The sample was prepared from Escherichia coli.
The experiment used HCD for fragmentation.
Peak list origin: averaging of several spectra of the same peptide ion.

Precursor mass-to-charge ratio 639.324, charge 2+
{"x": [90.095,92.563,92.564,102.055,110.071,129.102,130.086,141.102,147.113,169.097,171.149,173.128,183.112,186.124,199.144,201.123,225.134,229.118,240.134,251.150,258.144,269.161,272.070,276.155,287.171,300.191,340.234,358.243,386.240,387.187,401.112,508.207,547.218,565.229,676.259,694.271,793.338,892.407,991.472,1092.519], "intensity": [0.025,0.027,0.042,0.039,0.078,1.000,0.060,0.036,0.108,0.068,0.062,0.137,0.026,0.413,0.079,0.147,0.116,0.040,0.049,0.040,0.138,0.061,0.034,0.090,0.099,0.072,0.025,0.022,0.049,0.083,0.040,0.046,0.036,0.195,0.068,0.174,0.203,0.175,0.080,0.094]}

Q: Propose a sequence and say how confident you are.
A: GKTVVVEGCEEK (99%)

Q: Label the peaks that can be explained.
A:
102.06  imm. E
129.10  y1-H2O
130.09  y1-NH3
147.11  y1
169.10  b2-NH3
171.15  int(VV-CO)
173.13  int(TV-CO)
183.11  int(TV-H2O)
186.12  b2
199.14  int(VV)
201.12  int(TV)
229.12  int(VE)
258.14  y2-H2O
269.16  b3-H2O
276.16  y2
287.17  b3
300.19  int(TVV)
358.24  a4
386.24  b4
387.19  y3-H2O
508.21  y4
547.22  y5-H2O
565.23  y5
676.26  y6-H2O
694.27  y6
793.34  y7
892.41  y8
991.47  y9
1092.52  y10